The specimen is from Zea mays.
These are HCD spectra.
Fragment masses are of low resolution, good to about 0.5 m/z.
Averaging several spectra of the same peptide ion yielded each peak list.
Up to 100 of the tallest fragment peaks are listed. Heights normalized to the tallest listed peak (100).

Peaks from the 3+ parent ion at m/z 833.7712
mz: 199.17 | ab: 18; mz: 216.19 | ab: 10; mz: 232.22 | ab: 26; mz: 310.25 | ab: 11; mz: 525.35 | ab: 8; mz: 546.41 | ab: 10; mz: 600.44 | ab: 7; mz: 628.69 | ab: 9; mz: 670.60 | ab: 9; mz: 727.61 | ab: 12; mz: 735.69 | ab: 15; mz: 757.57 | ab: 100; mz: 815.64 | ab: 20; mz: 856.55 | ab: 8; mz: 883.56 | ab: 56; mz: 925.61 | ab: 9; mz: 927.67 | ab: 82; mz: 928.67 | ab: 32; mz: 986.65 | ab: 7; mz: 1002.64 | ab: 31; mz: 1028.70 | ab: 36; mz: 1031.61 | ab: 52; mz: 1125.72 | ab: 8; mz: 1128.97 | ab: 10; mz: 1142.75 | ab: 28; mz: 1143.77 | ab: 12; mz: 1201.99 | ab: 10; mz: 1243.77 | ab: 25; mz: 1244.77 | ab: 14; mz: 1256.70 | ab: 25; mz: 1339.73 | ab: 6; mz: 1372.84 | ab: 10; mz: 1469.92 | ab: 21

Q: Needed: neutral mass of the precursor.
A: 2498.292 Da [(m/z − 1.00728) × 3].

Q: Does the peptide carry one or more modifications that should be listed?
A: None to report.

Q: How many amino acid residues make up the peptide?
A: 22 residues long.

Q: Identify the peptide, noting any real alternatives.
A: PQTDRWVFPETNTGIIVLAEGR, 0.98

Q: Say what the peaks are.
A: 232.22 = y2 | 310.25 = b3-NH3 | 670.60 = b11-H2O++ | 727.61 = b12-H2O++ | 735.69 = y14++ | 757.57 = y7 | 815.64 = b14++ | 883.56 = b7 | 927.67 = y9 | 1002.64 = a8 | 1028.70 = y10 | 1142.75 = y11 | 1143.77 = y11 isotope | 1201.99 = y21++ | 1243.77 = y12 | 1244.77 = y12 isotope | 1256.70 = b10 | 1339.73 = b11-H2O | 1372.84 = y13 | 1469.92 = y14

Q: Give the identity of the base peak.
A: Assignment for m/z 757.57: y7, i.e. the last 7 residues (IVLAEGR), charge 1+.

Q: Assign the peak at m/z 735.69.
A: What appears at m/z 735.69 is y14++, namely the last 14 residues (PETNTGIIVLAEGR), charge 2+.

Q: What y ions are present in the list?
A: y2, y7, y9, y10, y11, y12, y13, y14 and y21.